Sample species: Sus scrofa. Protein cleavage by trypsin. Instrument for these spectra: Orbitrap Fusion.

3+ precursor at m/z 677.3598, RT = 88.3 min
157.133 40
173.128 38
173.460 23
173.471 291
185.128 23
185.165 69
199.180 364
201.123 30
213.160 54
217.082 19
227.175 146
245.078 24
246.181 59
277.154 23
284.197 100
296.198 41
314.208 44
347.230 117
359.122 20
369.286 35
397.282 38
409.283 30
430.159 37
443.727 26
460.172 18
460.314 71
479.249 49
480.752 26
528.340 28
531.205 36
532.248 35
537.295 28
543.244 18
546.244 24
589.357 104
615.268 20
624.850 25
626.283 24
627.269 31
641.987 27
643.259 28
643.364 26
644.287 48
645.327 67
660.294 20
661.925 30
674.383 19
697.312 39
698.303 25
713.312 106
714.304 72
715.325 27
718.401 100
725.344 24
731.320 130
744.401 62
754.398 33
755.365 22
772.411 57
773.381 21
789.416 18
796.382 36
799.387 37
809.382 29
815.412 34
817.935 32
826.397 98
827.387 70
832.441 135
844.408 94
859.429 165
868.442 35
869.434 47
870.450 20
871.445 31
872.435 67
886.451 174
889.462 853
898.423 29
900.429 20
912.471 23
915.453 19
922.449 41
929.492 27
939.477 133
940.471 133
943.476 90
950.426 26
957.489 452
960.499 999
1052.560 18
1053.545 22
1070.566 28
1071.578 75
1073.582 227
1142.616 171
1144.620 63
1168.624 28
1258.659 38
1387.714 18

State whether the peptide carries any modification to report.
No.

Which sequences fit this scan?
LISLTDENALAGNEELTVK
Probability: 0.99

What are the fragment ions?
| m/z | ion |
|---|---|
| 246.181 | y2 |
| 347.230 | y3 |
| 460.314 | y4 |
| 589.357 | y5 |
| 718.401 | y6 |
| 832.441 | y7 |
| 889.462 | y8 |
| 960.499 | y9 |
| 480.752 | y9^2 |
| 1073.582 | y10 |
| 537.295 | y10^2 |
| 1144.620 | y11 |
| 1258.659 | y12 |
| 1387.714 | y13 |
| 227.175 | b2 |
| 314.208 | b3 |
| 528.340 | b5 |
| 643.364 | b6 |
| 772.411 | b7 |
| 886.451 | b8 |
| 957.489 | b9 |
| 1070.566 | b10 |
| 815.412 | y7-NH3 |
| 871.445 | y8-H2O |
| 872.435 | y8-NH3 |
| 943.476 | y9-NH3 |
| 296.198 | b3-H2O |
| 409.283 | b4-H2O |
| 754.398 | b7-H2O |
| 868.442 | b8-H2O |
| 869.434 | b8-NH3 |
| 939.477 | b9-H2O |
| 940.471 | b9-NH3 |
| 1052.560 | b10-H2O |
| 1053.545 | b10-NH3 |
| 199.180 | a2 |
| 929.492 | a9 |
| 157.133 | AL-CO internal |
| 173.128 | IS-CO internal |
| 185.128 | AL internal |
| 201.123 | IS internal |
| 217.082 | TD internal |
| 245.078 | DE internal |
| 359.122 | DEN internal |
| 430.159 | DENA internal |
Apparently also in the isolation window: LVAIVDVIDQNR (2+), giving b2 213.160, b3 284.197, b4 397.282, y4 532.248, y5 645.327, y6 744.401, y7 859.429, y9 1071.578, y10 1142.616